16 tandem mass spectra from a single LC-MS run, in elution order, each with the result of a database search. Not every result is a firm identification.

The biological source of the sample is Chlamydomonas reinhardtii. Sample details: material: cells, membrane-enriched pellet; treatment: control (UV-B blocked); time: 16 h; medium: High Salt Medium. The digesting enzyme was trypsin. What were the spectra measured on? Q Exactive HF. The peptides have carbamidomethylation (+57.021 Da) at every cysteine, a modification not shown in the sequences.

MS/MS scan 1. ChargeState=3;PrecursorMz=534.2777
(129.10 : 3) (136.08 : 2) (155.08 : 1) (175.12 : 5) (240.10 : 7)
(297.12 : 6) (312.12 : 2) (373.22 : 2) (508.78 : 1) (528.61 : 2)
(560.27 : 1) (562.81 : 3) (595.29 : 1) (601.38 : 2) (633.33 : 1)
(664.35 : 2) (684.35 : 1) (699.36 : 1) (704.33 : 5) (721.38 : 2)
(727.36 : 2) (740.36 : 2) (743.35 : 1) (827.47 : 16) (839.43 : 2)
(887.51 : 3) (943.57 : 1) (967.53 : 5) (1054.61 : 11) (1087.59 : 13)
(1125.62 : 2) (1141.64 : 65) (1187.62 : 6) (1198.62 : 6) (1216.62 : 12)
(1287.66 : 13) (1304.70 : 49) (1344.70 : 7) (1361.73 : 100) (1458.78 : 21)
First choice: [+27.9949]-GGPGYSARPENALKR
Confidence: good, 85%
Could also be: none
Calculated monoisotopic mass: 1599.8118 Da
Bonds covered: 7 of 14
Taxon: Chlamydomonas reinhardtii
Stretches of unproven order: G1-G2, A7-R8, P9-K14
Fragment ions: 175.12 = y1 | 827.47 = y7 | 1054.61 = y9 | 1141.64 = y10 | 1304.70 = y11 | 1361.73 = y12 | 1458.78 = y13 | 240.10 = b3 | 297.12 = b4 | 562.81 = y10-NH3++ | 1344.70 = y12-NH3 | 721.38 = y13-NH3++ | 528.61 = p-NH3+++ | 155.08 = int(GP) | 136.08 = imm(Y)

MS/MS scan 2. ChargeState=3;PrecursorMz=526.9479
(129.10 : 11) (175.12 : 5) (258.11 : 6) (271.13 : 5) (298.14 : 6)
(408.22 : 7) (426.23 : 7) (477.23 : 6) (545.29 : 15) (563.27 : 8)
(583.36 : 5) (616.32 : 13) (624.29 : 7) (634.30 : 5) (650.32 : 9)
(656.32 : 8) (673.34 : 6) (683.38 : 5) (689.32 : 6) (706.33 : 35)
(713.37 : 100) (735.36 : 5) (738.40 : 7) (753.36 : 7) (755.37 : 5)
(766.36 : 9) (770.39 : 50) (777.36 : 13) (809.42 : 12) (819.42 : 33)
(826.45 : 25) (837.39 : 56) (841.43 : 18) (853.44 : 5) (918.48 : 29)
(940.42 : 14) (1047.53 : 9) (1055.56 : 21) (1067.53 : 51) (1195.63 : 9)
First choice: [+27.9949]-EIIKPEAPQHNFK
Confidence: fair, 80%
Could also be: none
Fragment ions: 408.22 = y3 | 545.29 = y4 | 673.34 = y5 | 770.39 = y6 | 841.43 = y7 | 1067.53 = y9 | 1195.63 = y10 | 271.13 = b2 | 738.40 = b6 | 129.10 = y1-H2O | 656.32 = y5-NH3 | 753.36 = y6-NH3 | 477.23 = y8-NH3++ | 298.14 = int(PEA) | 426.23 = int(KPEA) | 624.29 = int(PQHNF)

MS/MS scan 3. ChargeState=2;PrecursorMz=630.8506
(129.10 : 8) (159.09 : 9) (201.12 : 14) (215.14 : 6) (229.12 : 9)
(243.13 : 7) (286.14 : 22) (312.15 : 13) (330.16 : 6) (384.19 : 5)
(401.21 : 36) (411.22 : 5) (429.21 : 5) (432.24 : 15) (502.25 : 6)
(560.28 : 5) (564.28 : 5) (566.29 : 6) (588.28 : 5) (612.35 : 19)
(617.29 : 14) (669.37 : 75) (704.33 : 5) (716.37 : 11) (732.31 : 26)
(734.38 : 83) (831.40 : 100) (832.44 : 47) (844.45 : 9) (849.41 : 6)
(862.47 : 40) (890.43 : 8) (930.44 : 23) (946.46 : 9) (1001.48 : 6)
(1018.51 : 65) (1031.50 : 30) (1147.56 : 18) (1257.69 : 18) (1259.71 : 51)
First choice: [+27.9949]-SIGIKPAGAAGYK
Confidence: speculative, 35%
Could also be: none
Fragment ions: 566.29 = y6 | 734.38 = y8 | 862.47 = y9 | 229.12 = b2 | 286.14 = b3 | 129.10 = y1-H2O | 201.12 = a2

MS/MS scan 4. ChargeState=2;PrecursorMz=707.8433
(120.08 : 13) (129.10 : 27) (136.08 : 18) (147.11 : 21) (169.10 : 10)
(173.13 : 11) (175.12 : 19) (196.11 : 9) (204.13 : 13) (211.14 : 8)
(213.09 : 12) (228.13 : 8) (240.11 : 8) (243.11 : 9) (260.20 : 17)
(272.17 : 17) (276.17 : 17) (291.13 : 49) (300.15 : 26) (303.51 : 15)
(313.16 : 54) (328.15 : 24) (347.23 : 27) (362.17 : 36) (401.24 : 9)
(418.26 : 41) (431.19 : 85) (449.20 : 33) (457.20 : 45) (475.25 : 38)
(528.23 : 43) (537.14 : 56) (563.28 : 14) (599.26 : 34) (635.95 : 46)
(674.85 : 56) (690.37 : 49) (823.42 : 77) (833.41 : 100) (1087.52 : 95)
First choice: [+27.9949]-EGLEAANQVAAEGK
Confidence: good, 90%
Could also be: none
Calculated monoisotopic mass: 1413.6736 Da
Bonds covered: 7 of 13
Taxon: Chlamydomonas reinhardtii
Stretches of unproven order: E1-L3, N7-V9, A10-E12
Fragment ions: 147.11 = y1 | 204.13 = y2 | 475.25 = y5 | 1087.52 = y11 | 328.15 = b3 | 457.20 = b4 | 528.23 = b5 | 599.26 = b6 | 129.10 = y1-H2O | 300.15 = a3

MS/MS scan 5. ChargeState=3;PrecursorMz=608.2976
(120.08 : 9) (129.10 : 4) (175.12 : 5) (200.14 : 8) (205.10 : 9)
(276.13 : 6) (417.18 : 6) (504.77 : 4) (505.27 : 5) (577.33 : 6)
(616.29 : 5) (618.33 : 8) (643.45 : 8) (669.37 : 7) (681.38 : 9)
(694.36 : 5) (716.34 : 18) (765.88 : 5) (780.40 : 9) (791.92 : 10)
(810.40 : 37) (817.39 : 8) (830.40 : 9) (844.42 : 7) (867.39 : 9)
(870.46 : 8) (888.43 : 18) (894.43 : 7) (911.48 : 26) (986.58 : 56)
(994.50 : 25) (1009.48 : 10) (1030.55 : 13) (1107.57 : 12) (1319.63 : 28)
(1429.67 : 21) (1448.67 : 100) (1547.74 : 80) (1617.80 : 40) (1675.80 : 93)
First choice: FGAVED[-18.0106]AFVATDRETGR
Confidence: speculative, 35%
Could also be: none
Fragment ions: 175.12 = y1 | 618.33 = y5 | 1319.63 = y12 | 1448.67 = y13 | 1547.74 = y14 | 1675.80 = y16 | 205.10 = b2 | 276.13 = b3 | 120.08 = imm(F)

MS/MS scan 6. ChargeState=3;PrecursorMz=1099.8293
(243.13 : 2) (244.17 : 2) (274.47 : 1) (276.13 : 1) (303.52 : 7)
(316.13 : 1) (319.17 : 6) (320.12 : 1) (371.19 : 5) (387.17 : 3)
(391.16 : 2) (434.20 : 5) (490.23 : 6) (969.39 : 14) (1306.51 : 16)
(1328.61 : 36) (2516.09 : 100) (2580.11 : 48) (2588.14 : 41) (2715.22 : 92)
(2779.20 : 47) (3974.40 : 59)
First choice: LEQFGAAGGGVLGESERAEDQEGAM[+15.9949]ELDDSGR isolated at M+1
Confidence: tentative, 60%
Could also be: none
Fragment ions: 319.17 = y3 | 434.20 = y4 | 2580.11 = y25 | 2779.20 = y28 | 243.13 = b2 | 371.19 = b3 | 1306.51 = y12-NH3 | 2715.22 = y28-CH4SO | 276.13 = int(FGA)

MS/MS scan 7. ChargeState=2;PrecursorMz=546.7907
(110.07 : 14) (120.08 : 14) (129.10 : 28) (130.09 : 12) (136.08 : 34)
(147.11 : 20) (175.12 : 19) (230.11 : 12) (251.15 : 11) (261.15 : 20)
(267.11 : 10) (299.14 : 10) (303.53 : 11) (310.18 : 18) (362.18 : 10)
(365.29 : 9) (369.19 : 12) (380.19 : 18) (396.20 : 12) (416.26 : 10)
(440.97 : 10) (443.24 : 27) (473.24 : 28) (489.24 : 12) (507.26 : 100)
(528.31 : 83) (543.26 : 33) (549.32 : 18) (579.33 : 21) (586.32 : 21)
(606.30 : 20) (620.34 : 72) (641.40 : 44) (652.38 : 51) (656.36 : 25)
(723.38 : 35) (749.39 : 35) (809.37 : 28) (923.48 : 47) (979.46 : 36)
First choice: [+27.9949]-LVEHLYYK
Confidence: good, 90%
Could also be: none
Calculated monoisotopic mass: 1091.5651 Da
Bonds covered: 5 of 7
Taxon: Chlamydomonas reinhardtii
Stretches of unproven order: L1-E3
Fragment ions: 147.11 = y1 | 310.18 = y2 | 473.24 = y3 | 586.32 = y4 | 723.38 = y5 | 507.26 = b4 | 620.34 = b5 | 129.10 = y1-H2O | 130.09 = y1-NH3 | 489.24 = b4-H2O | 362.18 = int(EHL-H2O) | 380.19 = int(EHL) | 543.26 = int(EHLY) | 110.07 = imm(H) | 136.08 = imm(Y)

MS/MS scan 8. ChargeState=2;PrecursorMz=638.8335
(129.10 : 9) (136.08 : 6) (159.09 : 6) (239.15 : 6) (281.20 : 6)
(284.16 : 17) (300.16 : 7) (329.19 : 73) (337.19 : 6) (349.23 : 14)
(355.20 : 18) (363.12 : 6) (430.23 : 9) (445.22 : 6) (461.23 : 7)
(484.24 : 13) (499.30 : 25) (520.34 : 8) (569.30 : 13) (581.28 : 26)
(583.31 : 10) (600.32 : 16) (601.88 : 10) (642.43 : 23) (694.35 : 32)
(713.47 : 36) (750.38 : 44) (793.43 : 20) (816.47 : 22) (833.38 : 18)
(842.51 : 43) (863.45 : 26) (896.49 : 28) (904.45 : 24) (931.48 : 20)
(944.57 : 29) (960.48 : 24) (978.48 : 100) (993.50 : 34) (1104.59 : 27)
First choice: [+27.9949]-GVVAEVIHDPGR
Confidence: fair, 80%
Could also be: none
Fragment ions: 329.19 = y3 | 581.28 = y5 | 694.35 = y6 | 793.43 = y7 | 993.50 = y9 | 284.16 = b3 | 355.20 = b4 | 484.24 = b5 | 583.31 = b6 | 904.45 = y8-H2O | 337.19 = b4-H2O | 300.16 = int(VAE)

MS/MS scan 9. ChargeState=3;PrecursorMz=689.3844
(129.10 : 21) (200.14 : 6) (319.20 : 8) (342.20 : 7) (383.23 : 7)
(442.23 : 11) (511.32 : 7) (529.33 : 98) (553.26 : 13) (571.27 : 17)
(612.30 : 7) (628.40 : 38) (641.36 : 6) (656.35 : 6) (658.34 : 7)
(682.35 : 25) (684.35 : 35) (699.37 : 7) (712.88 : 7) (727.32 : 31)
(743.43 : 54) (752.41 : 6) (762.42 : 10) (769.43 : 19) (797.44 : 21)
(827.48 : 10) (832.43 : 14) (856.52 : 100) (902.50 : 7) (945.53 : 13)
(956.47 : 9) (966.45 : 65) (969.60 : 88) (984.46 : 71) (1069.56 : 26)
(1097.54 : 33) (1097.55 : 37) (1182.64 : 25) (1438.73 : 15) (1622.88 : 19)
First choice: [+27.9949]-GEAKPTDKEIIIDVPLATK
Confidence: good, 85%
Could also be: none
Calculated monoisotopic mass: 2065.1307 Da
Bonds covered: 9 of 18
Taxon: Chlamydomonas reinhardtii
Stretches of unproven order: G1-T6, K8-E9, P15-L16, A17-K19
Fragment ions: 319.20 = y3 | 529.33 = y5 | 628.40 = y6 | 743.43 = y7 | 856.52 = y8 | 969.60 = y9 | 612.30 = b6 | 727.32 = b7 | 984.46 = b9 | 1097.55 = b10 | 1438.73 = b13 | 129.10 = y1-H2O | 511.32 = y5-H2O | 966.45 = b9-H2O | 956.47 = a9 | 1069.56 = a10 | 200.14 = int(AK) | 342.20 = int(IID) | 383.23 = int(PLAT) | 442.23 = int(KPTD) | 571.27 = int(PTDKE) | 684.35 = int(PTDKEI)

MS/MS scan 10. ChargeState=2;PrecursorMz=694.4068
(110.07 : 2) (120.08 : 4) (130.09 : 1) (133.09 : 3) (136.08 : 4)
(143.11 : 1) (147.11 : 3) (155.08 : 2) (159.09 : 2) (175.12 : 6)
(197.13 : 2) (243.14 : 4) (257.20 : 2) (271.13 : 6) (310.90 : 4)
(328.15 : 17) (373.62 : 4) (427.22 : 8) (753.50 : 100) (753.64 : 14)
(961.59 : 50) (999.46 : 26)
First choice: [+27.9949]-ELGVAHPLALLAR
Confidence: tentative, 40%
Could also be: none
Fragment ions: 175.12 = y1 | 753.50 = y7 | 961.59 = y9 | 271.13 = b2 | 328.15 = b3 | 427.22 = b4 | 243.14 = a2 | 110.07 = imm(H)

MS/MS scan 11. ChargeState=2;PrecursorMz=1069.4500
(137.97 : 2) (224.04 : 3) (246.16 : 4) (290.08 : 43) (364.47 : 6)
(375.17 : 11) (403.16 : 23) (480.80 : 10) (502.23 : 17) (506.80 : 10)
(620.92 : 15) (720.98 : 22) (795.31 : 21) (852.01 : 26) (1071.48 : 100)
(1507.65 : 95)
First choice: [+27.9949]-NM[+15.9949]LVESDYAGDDYDLFAR
Confidence: tentative, 40%
Could also be: none
Fragment ions: 246.16 = y2 | 1071.48 = y9 | 1507.65 = y13 | 290.08 = b2 | 403.16 = b3 | 502.23 = b4 | 375.17 = a3

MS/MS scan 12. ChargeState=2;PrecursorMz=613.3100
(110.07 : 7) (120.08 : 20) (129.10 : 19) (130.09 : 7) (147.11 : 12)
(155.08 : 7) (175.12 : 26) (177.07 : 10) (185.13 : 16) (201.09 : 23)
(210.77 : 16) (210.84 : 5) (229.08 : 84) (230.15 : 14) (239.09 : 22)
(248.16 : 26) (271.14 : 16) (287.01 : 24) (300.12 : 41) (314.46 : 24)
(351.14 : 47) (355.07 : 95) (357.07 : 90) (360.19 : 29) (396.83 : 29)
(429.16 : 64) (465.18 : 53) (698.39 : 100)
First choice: [+27.9949]-EAAEVFFGVTK
Confidence: good, 90%
Could also be: none
Calculated monoisotopic mass: 1224.6027 Da
Bonds covered: 6 of 10
Taxon: Chlamydomonas reinhardtii
Stretches of unproven order: E1-A2, F6-V9
Fragment ions: 147.11 = y1 | 248.16 = y2 | 698.39 = y6 | 229.08 = b2 | 300.12 = b3 | 429.16 = b4 | 129.10 = y1-H2O | 130.09 = y1-NH3 | 230.15 = y2-H2O | 201.09 = a2 | 120.08 = imm(F)

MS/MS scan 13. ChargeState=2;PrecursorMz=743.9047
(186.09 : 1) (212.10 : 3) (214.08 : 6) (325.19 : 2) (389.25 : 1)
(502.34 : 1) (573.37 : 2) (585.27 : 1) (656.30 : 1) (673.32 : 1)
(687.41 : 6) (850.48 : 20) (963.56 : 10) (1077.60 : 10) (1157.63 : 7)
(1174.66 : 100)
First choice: [+27.9949]-GQVPNIYNALTIR
Confidence: good, 85%
Could also be: none
Calculated monoisotopic mass: 1485.7940 Da
Bonds covered: 9 of 12
Taxon: Chlamydomonas reinhardtii
Stretches of unproven order: G1-Q2, T11-R13
Fragment ions: 389.25 = y3 | 502.34 = y4 | 573.37 = y5 | 687.41 = y6 | 850.48 = y7 | 963.56 = y8 | 1077.60 = y9 | 1174.66 = y10 | 214.08 = b2 | 1157.63 = y10-NH3 | 186.09 = a2 | 212.10 = int(PN) | 325.19 = int(QVP)

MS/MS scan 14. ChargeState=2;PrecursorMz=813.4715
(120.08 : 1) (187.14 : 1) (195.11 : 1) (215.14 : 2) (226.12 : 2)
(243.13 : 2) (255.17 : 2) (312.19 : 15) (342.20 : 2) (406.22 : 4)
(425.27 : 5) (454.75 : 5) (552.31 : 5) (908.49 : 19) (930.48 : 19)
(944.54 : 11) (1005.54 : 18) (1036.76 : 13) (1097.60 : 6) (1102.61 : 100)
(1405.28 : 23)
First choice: [+27.9949]-LLGLVPPPPPAGGGSLR
Confidence: tentative, 40%
Could also be: none
Fragment ions: 406.22 = y9++ | 908.49 = y10 | 454.75 = y10++ | 1005.54 = y11 | 1102.61 = y12 | 255.17 = b2 | 312.19 = b3 | 425.27 = b4 | 195.11 = int(PP) | 226.12 = int(PAG)

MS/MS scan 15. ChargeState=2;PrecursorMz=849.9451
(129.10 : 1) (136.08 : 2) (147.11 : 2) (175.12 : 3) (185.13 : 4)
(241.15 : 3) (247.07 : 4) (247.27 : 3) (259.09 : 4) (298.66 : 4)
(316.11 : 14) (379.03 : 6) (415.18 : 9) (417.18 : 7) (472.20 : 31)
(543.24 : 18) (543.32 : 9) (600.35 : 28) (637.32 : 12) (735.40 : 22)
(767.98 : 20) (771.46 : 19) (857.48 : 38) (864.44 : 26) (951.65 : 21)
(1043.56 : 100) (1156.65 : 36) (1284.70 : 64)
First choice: [+27.9949]-TEGVGALWSGLGPSLAR
Confidence: good, 85%
Could also be: none
Calculated monoisotopic mass: 1697.8737 Da
Bonds covered: 10 of 16
Taxon: Chlamydomonas reinhardtii
Stretches of unproven order: T1-E2, S9-L11, P13-A16
Fragment ions: 175.12 = y1 | 543.32 = y5 | 600.35 = y6 | 857.48 = y9 | 1043.56 = y10 | 1156.65 = y11 | 1284.70 = y13 | 259.09 = b2 | 316.11 = b3 | 415.18 = b4 | 472.20 = b5 | 543.24 = b6 | 185.13 = int(AL)

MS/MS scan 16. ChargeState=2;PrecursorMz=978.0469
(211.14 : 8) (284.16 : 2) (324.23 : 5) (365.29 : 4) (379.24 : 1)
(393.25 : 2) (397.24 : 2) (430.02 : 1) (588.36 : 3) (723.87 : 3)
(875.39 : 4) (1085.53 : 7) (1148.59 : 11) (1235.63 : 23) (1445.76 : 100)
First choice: SVPILPISGW[+31.9898]LGDNLITK
Confidence: speculative, 35%
Could also be: none
Fragment ions: 1148.59 = y10 | 1235.63 = y11 | 1445.76 = y13 | 284.16 = b3 | 397.24 = b4 | 379.24 = b4-H2O | 211.14 = int(PI) | 324.23 = int(PIL)